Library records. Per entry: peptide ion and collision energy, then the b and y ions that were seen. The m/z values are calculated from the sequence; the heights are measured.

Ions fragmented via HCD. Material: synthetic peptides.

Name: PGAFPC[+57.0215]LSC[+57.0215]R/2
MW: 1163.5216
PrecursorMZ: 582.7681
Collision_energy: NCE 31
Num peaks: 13
155.0815 150 b2
175.1190 20 y1
226.1186 460 b3
373.1870 130 b4
396.6782 110 y6^2
422.1816 30 y3
470.2124 40 y7^2
535.2657 30 y4
695.2963 70 y5
792.3491 999 y6
939.4175 140 y7
1010.4547 90 y8
1067.4761 180 y9

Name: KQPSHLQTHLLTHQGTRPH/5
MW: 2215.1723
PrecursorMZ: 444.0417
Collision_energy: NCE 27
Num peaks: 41
156.0768 130 y1
253.1295 60 y2
257.1608 40 b2
278.1440 20 y7^3
284.1535 10 y5^2
289.6559 120 b5^2
346.1979 20 b6^2
348.1828 330 y6^2
349.5212 30 y9^3
353.1894 100 b9^3
354.2136 10 b3
387.2159 200 y10^3
390.8841 70 b10^3
409.2306 80 y3
410.2272 70 b7^2
416.7123 270 y7^2
432.9022 60 y11^3
441.2456 999 b4
460.7511 20 b8^2
466.5847 70 y12^3
467.2361 500 y8^2
507.9477 90 b13^3
509.2709 100 y13^3
510.2783 100 y4
523.7781 609 y9^2
529.2805 350 b9^2
546.9656 410 y14^3
567.2997 519 y5
578.3045 80 b5
580.3202 310 y10^2
585.8226 90 b10^2
592.6519 120 y15^3
621.6626 70 y16^3
642.3646 40 b11^2
648.8496 40 y11^2
692.8884 60 b12^2
695.3583 180 y6
699.3735 80 y12^2
832.4172 20 y7
920.4948 20 b8
933.4650 20 y8

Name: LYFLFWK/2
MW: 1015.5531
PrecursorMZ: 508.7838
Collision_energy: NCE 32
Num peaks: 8
147.1128 120 y1
277.1547 330 b2
333.1921 569 y2
424.2231 150 b3
480.2605 430 y3
593.3446 270 y4
740.4130 999 y5
903.4763 400 y6

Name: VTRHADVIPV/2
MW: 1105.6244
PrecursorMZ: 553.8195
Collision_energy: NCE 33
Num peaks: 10
215.1390 999 y2
328.2231 10 y3
340.6774 200 b6^2
357.2245 20 b3
390.2116 130 b7^2
446.7536 20 b8^2
565.3205 10 b5
680.3475 330 b6
779.4158 420 b7
892.4999 490 b8

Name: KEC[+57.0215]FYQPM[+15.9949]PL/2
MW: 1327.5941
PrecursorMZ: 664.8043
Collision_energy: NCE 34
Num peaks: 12
229.1547 999 y2
258.1448 20 b2
364.6573 20 b5^2
376.1901 40 y3
418.1755 30 b3
428.6866 40 b6^2
473.2428 80 y4
477.2129 20 b7^2
565.2439 70 b4
728.3073 80 b5
856.3658 180 b6
1100.4540 40 b8

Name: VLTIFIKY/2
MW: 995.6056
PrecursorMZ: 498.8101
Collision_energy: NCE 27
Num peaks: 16
182.0812 150 y1
213.1598 669 b2
310.1761 360 y2
314.2074 170 b3
342.2100 20 y5^2
392.7338 30 y6^2
408.2731 10 b7^2
423.2602 130 y3
427.2915 20 b4
449.2758 30 y7^2
570.3286 390 y4
574.3599 40 b5
683.4127 190 y5
687.4440 10 b6
784.4603 999 y6
897.5444 150 y7